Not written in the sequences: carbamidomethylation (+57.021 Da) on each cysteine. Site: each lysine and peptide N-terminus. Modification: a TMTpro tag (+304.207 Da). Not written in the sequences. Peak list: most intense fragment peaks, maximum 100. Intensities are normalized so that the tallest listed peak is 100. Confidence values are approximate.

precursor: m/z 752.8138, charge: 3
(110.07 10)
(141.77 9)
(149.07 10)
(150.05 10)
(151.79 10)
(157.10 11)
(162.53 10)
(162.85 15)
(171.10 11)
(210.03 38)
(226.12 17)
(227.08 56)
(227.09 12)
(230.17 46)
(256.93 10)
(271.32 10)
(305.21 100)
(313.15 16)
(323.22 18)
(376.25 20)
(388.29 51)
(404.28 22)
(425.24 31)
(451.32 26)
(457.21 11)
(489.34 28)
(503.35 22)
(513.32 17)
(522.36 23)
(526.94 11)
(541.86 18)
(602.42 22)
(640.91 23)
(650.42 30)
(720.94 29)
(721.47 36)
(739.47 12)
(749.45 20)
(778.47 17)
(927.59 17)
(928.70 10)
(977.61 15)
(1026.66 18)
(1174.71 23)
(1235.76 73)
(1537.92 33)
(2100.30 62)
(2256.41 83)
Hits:
* VVFKPTVVQQAK (confident)
Modifications: only the fixed ones
Formula: C87[13C]21H181N19[15N]6O25
Monoisotopic mass: 2255.4187 Da
Share of listed intensity explained: 32%
Backbone bonds with an ion: 8 of 11
Source protein: Inter-alpha-trypsin inhibitor heavy chain 5 (Itih5, M0RAR2)
Taxon: Rattus norvegicus
Neutral mass: 2255.420 Da
Residues whose order the peaks leave open: P5-T6
What each peak is:
y_1	451.32
y_2	522.36
y_4	778.47
y_8	1174.71
b_1	404.28
b_2	503.35
b_3	650.42
b_4^2	541.86
b_6^2	640.91
parent	2256.41
intact tag	305.21

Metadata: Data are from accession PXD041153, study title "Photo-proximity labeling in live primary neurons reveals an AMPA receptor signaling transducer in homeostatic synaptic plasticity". The material is from Rattus norvegicus. Sample details: material: primary neurons. Proteins were subjected to digestion with trypsin. The peptides were measured on Orbitrap Exploris 480. Where isotope peaks gave a fragment's charge, it was converted to its singly charged m/z.